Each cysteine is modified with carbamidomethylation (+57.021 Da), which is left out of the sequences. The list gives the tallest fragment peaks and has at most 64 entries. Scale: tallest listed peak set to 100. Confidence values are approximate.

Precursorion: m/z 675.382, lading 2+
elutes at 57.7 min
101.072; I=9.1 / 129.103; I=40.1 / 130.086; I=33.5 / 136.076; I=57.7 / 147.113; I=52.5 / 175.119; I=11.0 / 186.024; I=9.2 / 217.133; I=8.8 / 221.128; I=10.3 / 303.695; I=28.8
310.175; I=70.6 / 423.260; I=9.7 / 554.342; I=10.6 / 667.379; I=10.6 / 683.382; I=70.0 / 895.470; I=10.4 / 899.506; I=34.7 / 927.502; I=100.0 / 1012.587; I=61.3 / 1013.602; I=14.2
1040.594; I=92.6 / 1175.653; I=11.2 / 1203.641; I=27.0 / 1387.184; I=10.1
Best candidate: RLGINEPFLYK
How sure: 0.99
PTMs: none | Elemental formula: C64H100N16O16 | Calculated monoisotopic mass: 1348.7503 Da | Matched intensity: 86% | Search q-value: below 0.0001 | Precursor neutral mass: 1348.749 Da
Explained peaks:
y1-H2O 129.10
y1-NH3 130.09
imm. Y 136.08
y1 147.11
y2 310.18
y3 423.26
b5 554.34
y5 667.38
b6 683.38
a8 899.51
b8 927.50
a9 1012.59
b9 1040.59
y10-H2O 1175.65
b10 1203.64

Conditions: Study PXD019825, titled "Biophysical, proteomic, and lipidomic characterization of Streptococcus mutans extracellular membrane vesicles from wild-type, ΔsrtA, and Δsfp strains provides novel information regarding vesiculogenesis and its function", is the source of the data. Taxon: Streptococcus mutans serotype C. Sample details: material: cytoplasmic membrane; medium: Terleckyj defined medium; genotype: sfp deletion. The peptides result from digestion with trypsin. Spectra from Q Exactive HF.